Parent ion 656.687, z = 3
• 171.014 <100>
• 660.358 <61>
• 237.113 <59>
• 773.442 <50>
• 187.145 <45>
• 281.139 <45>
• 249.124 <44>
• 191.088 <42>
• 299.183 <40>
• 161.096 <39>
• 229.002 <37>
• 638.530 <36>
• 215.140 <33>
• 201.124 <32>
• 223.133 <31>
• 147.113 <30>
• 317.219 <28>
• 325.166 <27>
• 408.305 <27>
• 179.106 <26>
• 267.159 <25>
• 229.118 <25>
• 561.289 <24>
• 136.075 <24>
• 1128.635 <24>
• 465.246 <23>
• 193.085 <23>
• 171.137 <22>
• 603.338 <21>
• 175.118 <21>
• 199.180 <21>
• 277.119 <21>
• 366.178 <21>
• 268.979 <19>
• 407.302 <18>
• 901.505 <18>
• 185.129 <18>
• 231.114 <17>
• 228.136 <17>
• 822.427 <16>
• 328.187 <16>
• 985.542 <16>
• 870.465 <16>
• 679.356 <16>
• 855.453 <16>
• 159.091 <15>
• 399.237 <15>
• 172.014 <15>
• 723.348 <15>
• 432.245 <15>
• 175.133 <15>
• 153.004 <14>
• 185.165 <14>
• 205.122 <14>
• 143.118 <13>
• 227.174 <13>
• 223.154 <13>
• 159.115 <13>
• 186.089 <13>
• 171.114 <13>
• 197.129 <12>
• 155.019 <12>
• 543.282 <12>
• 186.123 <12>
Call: EFVVEHVLNQLVEDGIK - 0.99
Modified residues: none | Elemental formula: C89H142N22O28 | Intensity explained: 27% | Bond coverage: 9 of 16 | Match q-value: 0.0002 | Observed mass: 1967.039 Da | Residues whose order the peaks leave open: E1-F2, V3-V7, L8-N9, G15-I16
Ion assignments:
• 171.014 <100> <?>
• 660.358 <61> <y6>
• 237.113 <59> <?>
• 773.442 <50> <y7>
• 187.145 <45> <?>
• 281.139 <45> <?>
• 249.124 <44> <a2>
• 191.088 <42> <?>
• 299.183 <40> <?>
• 161.096 <39> <?>
• 229.002 <37> <?>
• 638.530 <36> <?>
• 215.140 <33> <?>
• 201.124 <32> <?>
• 223.133 <31> <?>
• 147.113 <30> <y1>
• 317.219 <28> <y3>
• 325.166 <27> <?>
• 408.305 <27> <?>
• 179.106 <26> <?>
• 267.159 <25> <?>
• 229.118 <25> <?>
• 561.289 <24> <y5>
• 136.075 <24> <?>
• 1128.635 <24> <y10>
• 465.246 <23> <VVEH internal>
• 193.085 <23> <?>
• 171.137 <22> <?>
• 603.338 <21> <?>
• 175.118 <21> <?>
• 199.180 <21> <?>
• 277.119 <21> <b2>
• 366.178 <21> <VEH internal>
• 268.979 <19> <?>
• 407.302 <18> <?>
• 901.505 <18> <y8>
• 185.129 <18> <?>
• 231.114 <17> <?>
• 228.136 <17> <?>
• 822.427 <16> <b7-H2O>
• 328.187 <16> <VVE internal>
• 985.542 <16> <?>
• 870.465 <16> <?>
• 679.356 <16> <?>
• 855.453 <16> <?>
• 159.091 <15> <?>
• 399.237 <15> <?>
• 172.014 <15> <?>
• 723.348 <15> <b6-H2O>
• 432.245 <15> <y4>
• 175.133 <15> <?>
• 153.004 <14> <?>
• 185.165 <14> <?>
• 205.122 <14> <?>
• 143.118 <13> <?>
• 227.174 <13> <?>
• 223.154 <13> <?>
• 159.115 <13> <y3^2+>
• 186.089 <13> <?>
• 171.114 <13> <?>
• 197.129 <12> <?>
• 155.019 <12> <?>
• 543.282 <12> <y5-H2O>
• 186.123 <12> <?>

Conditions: Source organism: Streptomyces rimosus subsp. rimosus. Sample conditions: material: cells. Digestion was done with trypsin. Measured on Q Exactive HF. Fragment m/z values are singly charged equivalents where a charge could be assigned, and as recorded otherwise.